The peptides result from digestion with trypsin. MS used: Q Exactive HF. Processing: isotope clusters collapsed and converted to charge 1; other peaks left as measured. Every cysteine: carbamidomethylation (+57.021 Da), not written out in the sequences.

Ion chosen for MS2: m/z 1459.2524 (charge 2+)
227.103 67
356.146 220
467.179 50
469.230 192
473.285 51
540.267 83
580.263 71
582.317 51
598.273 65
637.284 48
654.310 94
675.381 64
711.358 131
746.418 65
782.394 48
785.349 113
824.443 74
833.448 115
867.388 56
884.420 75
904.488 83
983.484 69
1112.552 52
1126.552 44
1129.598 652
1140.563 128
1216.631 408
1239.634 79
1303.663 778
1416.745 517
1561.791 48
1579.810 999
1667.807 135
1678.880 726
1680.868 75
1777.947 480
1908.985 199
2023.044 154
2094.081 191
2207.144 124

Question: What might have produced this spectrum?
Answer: LIEPEEIANMVVYLSSPQASATTGGALR, probability 99%

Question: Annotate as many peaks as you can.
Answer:
227.103 → internal EP
356.146 → internal EPE
469.230 → internal IEPE
473.285 → y5
540.267 → internal PEEIA
582.317 → b5
654.310 → internal PEEIAN
675.381 → y7
711.358 → b6
746.418 → y8
824.443 → b7
833.448 → y9
904.488 → y10
1129.598 → y12
1140.563 → b10
1216.631 → y13
1239.634 → b11
1303.663 → y14
1416.745 → y15
1561.791 → y16-H2O
1579.810 → y16
1678.880 → y17
1777.947 → y18
1908.985 → y19
2023.044 → y20
2094.081 → y21
2207.144 → y22

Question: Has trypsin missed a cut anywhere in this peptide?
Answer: None.

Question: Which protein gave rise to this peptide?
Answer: 3-oxoacyl-[acyl-carrier-protein] reductase FabG (fabG15, A0ABY3ZCI7), residues 226 to 253.

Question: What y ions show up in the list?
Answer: y5, y7, y8, y9, y10, y12, y13, y14, y15, y16, y17, y18, y19, y20, y21 and y22.